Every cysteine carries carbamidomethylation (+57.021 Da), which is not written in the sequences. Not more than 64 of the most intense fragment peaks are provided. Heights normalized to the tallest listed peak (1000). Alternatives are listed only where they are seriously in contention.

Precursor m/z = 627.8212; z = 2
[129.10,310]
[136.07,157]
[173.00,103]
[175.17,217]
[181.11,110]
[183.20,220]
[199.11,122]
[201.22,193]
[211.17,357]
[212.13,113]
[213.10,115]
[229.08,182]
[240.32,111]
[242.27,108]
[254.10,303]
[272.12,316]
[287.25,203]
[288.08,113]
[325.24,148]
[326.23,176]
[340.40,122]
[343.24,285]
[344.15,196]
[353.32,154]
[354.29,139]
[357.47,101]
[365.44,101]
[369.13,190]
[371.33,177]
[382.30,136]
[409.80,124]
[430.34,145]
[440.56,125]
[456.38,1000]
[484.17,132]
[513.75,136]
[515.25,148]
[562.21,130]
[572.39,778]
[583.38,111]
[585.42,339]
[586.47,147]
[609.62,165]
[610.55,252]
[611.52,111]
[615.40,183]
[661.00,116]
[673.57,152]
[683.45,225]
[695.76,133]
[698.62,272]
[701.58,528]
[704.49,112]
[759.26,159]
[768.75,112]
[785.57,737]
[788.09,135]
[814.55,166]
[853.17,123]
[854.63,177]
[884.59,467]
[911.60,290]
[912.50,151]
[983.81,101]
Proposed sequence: LDDPLEGATAPR, 99%
Mods: none
Formula: C53H87N15O20
Monoisotopic mass: 1253.6252 Da
Error: +2.1 ppm
Cleavages seen: 9 of 11
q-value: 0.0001
Observed mass: 1253.628 Da
Stretches of unproven order: L1-D2, A8-T9
Peak assignments: 175.17 (y1); 272.12 (y2); 343.24 (y3); 515.25 (y5); 572.39 (y6); 701.58 (y7); 814.55 (y8); 911.60 (y9); 456.38 (y9++); 229.08 (b2); 683.45 (b6); 254.10 (y2-H2O); 325.24 (y3-H2O); 211.17 (b2-H2O); 201.22 (a2); 326.23 (b3-H2O or y3-NH3)

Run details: Organism of origin: Methylorubrum extorquens PA1. Recorded for this sample: strain: PA1; material: bacterial cells. Enzymatic digestion was performed using trypsin. Fragmentation: HCD; instrument: Orbitrap Fusion. MS2 resolution: low (0.5 m/z tolerance).